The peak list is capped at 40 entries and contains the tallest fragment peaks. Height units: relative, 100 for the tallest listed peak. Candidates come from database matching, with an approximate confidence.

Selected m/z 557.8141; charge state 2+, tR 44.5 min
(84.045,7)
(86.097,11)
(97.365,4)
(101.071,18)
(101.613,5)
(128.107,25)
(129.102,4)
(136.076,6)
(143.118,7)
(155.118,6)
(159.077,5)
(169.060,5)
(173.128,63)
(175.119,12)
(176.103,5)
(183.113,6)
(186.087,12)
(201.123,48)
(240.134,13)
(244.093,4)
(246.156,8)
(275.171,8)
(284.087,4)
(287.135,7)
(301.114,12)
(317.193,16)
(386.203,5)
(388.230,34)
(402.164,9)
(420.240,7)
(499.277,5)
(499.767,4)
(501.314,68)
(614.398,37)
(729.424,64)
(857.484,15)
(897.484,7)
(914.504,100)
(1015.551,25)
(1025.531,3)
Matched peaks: 175.119 -> y1 +R, 246.156 -> y2 +A, 317.193 -> y3 +A, 388.230 -> y4 +A, 501.314 -> y5 +L, 614.398 -> y6 +I, 729.424 -> y7 +D, 857.484 -> y8 +Q, 914.504 -> y9 +G, 1015.551 -> y10 +T, 201.123 -> b2 +VT, 386.203 -> b4 +GQ, 420.240 -> y8-H2O++, 897.484 -> y9-NH3, 499.277 -> y10-H2O++, 499.767 -> y10-NH3++, 183.113 -> b2-H2O, 240.134 -> b3-H2O, 173.128 -> a2, 159.077 -> int TG, 186.087 -> int GQ, 244.093 -> int QD, 287.135 -> int TGQ, 301.114 -> int GQD, 402.164 -> int TGQD, 84.045 -> imm. Q-NH3, 86.097 -> imm. L/I, 101.071 -> imm. Q
Peptide candidates:
1) VTGQDILAAAR | 99%
Molecular formula: C47H83N15O16; Monoisotopic mass: 1113.6142 Da; Error: -0.5 ppm; Explained intensity: 88%; Source protein: Surface antigen (D15) (Pden_2679, A1B5H2); Species: Paracoccus denitrificans; Residues the ladder does not order: none

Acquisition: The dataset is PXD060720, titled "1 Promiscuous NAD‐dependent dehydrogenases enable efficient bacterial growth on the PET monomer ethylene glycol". Sample source (organism): Paracoccus denitrificans SD1. The sample: material: cells. Digestion: trypsin. MS/MS on Orbitrap Exploris 480, fragmentation by HCD.